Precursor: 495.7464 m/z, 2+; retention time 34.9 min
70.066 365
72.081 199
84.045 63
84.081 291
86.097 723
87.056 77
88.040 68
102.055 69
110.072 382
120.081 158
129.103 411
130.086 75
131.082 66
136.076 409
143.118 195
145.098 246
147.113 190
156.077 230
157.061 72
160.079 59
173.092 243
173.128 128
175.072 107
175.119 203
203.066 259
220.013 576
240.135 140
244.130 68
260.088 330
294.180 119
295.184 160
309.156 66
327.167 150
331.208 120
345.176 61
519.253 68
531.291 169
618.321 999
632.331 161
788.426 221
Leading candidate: SDGISAEGVR
Posterior probability: 99%
Elemental formula: C39H67N13O17
Calculated monoisotopic mass: 989.4778 Da
Precursor mass error: +0.5 ppm
Bond coverage: 6 of 9
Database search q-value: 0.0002
From protein: Glycine N-methyltransferase (Gnmt, Q9VG42)
Location: 13-22
Protein's organism: Drosophila melanogaster
Observed mass: 989.478 Da
Assigned peaks: 72.081: imm(V) | 84.045: imm(E-H2O) | 86.097: imm(L/I) | 88.040: imm(D) | 102.055: imm(E) | 175.072: a2 | 175.119: y1 | 203.066: b2 | 260.088: b3 | 331.208: y3 | 531.291: y5 | 618.321: y6 | 788.426: y8

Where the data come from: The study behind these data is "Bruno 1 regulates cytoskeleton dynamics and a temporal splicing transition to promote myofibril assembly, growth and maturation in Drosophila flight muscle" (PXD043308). Source species: Drosophila melanogaster. Sample conditions: material: flight muscle. Proteolysis: trypsin. The instrument in this experiment was Q Exactive HF; ions were fragmented by HCD.